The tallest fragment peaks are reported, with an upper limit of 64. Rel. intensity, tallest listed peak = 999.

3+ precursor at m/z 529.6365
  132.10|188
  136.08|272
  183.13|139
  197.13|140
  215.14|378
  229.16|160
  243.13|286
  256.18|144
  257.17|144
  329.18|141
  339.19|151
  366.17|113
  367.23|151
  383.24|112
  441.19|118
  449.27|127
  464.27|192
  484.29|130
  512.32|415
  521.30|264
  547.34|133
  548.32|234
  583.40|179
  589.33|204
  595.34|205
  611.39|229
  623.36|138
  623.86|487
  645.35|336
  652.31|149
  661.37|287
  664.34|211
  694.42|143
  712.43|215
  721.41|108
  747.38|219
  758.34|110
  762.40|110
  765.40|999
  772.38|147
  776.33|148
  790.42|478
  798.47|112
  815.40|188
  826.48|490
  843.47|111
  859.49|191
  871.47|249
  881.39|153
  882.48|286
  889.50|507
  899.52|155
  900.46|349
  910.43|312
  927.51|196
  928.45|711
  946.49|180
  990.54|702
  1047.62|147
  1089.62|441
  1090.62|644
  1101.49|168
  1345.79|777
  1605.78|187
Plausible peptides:
1. IEVGVVTVENPKFR, probability 99%
Mods: none | Formula: C72H119N19O21 | Error: +3.1 ppm | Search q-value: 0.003 | From protein: Proteasome subunit alpha type-6 (PSMA6, P60900) | Protein positions: 215-228 | Species: Homo sapiens | Neutral mass: 1585.888 Da
Peak assignments: 215.14 = a2, 243.13 = b2, 547.34 = y4, 623.36 = y11²⁺, 661.37 = y5, 790.42 = y6, 871.47 = y7-H2O, 889.50 = y7, 990.54 = y8, 1089.62 = y9

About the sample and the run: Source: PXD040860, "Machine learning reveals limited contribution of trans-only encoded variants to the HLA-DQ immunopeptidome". Organism: Homo sapiens. Recorded for this sample: run type: fraction series; strain: IHW09093; material: HLA-homozygous B lymphoblastoid cells; medium: RPMI with 15% fetal bovine serum and sodium pyruvate; extract: HLA-DQ-bound peptides (SPVL3 antibody affinity eluate); fraction: RP-HPLC fraction 21. Take into account that no protease digestion was applied to these peptides. Recorded on TripleTOF 5600.